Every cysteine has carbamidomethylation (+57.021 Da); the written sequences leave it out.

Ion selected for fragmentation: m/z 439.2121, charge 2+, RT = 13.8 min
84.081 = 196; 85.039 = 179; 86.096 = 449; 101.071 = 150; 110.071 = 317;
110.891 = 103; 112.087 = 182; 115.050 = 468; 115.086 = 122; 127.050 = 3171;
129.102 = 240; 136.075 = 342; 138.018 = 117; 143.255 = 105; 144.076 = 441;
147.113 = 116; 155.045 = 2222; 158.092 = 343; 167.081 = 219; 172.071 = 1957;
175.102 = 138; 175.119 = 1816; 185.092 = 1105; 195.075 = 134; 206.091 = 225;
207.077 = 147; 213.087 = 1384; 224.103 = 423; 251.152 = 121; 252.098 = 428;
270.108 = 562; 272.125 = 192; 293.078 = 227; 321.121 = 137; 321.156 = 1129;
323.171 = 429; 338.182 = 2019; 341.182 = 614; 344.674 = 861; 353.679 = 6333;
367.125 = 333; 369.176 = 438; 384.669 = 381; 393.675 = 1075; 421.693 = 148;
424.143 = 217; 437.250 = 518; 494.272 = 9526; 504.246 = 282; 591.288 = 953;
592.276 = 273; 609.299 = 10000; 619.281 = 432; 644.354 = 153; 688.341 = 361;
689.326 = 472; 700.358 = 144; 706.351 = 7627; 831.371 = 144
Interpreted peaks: 609.299: y5+, 494.272: y4+, 706.351: y6+, 353.679: y6++, 155.045: b2-NH3+, 338.182: y2+, 172.071: b2+, 175.119: y1+, 213.087: internal PD, 321.156: y2-NH3+, 185.092: internal PD-CO, 591.288: y5-H2O+, 344.674: y6-H2O++, 270.108: internal PDG, 437.250: y3+, 689.326: y6-NH3+, 144.076: a2+, 369.176: internal PDGV, 252.098: b3-NH3+, 688.341: y6-H2O+, 158.092: y1-NH3+, 136.075: imm. Y, 367.125: b4-NH3+, 592.276: y5-NH3+, 424.143: b5-NH3+, 272.125: internal DGV, 112.087: imm. R-NH3
Candidate: GNPDGVYR
How sure: 0.99
Elemental formula: C37H56N12O13
Mass error: +0.8 ppm
Explained intensity: 82%
Cleavages seen: 6 of 7
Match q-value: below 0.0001
From protein: Anonymous antigen-1, putative (TGME49_312630, S8ERI9)
Location: 583-590
Organism: Toxoplasma gondii
Neutral mass: 876.410 Da
Order taken from the database: G1-N2

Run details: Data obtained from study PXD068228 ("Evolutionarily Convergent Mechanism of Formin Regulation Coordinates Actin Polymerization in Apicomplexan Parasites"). Taxon: Toxoplasma gondii ME49. The sample: strain: ME49; extract: in-gel tryptic digest. Digested with trypsin. What were the spectra measured on? Orbitrap Eclipse.